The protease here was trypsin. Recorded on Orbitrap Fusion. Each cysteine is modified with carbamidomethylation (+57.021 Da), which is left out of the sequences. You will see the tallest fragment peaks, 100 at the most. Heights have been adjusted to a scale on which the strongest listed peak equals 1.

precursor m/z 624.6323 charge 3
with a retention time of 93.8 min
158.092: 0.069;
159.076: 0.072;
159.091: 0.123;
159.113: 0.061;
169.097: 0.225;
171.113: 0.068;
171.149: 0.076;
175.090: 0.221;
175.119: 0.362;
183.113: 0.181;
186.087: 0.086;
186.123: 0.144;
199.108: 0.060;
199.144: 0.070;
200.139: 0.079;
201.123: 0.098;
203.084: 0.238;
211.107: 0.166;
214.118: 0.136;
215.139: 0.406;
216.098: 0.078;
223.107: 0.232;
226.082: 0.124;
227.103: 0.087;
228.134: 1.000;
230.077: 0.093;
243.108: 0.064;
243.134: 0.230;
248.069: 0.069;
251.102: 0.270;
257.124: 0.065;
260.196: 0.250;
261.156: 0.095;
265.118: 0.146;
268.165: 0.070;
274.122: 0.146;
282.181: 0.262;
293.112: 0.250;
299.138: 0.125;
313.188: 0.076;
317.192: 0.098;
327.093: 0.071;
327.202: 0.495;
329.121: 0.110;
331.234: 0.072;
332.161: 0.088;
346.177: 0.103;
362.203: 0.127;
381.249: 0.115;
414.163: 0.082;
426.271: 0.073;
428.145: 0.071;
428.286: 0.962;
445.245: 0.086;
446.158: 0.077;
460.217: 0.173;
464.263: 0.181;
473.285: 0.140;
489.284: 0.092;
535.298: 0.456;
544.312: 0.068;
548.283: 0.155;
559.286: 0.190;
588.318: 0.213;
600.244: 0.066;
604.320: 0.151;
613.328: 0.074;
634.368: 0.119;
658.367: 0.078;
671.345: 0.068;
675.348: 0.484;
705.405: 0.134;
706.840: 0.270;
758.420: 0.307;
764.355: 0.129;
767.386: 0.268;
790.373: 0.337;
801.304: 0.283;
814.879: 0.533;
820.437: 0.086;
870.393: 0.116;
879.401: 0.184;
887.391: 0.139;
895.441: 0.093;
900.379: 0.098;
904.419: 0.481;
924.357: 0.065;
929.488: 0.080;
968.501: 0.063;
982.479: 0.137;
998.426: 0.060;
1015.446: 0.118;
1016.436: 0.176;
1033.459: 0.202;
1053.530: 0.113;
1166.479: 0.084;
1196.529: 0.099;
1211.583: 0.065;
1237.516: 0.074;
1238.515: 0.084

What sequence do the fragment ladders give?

The uncharged mass of the precursor at m/z 624.6323 (3+) is 1870.875 Da.

Reading from the C-terminal end, the y series starts at water plus a proton (19.018):
y2 260.196: +241.178 = maybe K + L/I; order not shown
y3 331.234: +71.038 = A
y4 428.286: +97.052 = P
y5 588.318: +160.032 = C(+57.02)
y6 675.348: +87.030 = S
y7 790.373: +115.025 = D
y8 904.419: +114.046 = N
y9 1033.459: +129.040 = E
y10 1196.529: +163.070 = Y
From the last y ion to the intact peptide (MH+): 675.35 = a stretch of undetermined residues

b ladder from the N-terminus, baseline proton = 1.007:
b2 228.134: +227.127 = maybe A + R, or L/I + N, or Q + V; order not shown
b3 327.202: +99.068 = V
b4 426.271: +99.069 = V

The complement of y 1196.529 lies 250.09 from b 426.271: maybe S + Y; order not shown

That gives [227.127 Da]VV[250.09 Da]YENDSCPA[241.178 Da]; these steps do not settle the rest.

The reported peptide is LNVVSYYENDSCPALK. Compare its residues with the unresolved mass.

227.127: LN, 227.127 by calculation
250.09: SY, 250.095 by calculation
241.178: LK, 241.179 by calculation
Whole peptide: calculated 1870.877 Da, measured 1870.875.

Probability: 99%
Ions assigned:
228.134: b2
428.286: y4
327.202: b3
675.348: y6
904.419: y8
790.373: y7
282.181: int(PAL)
260.196: y2
588.318: y5
1033.459: y9
1016.436: y9-NH3
211.107: b2-NH3
887.391: y8-NH3
1015.446: y9-H2O
1196.529: y10
414.163: int(SYY)
200.139: a2
313.188: int(NVV)
426.271: b4
331.234: y3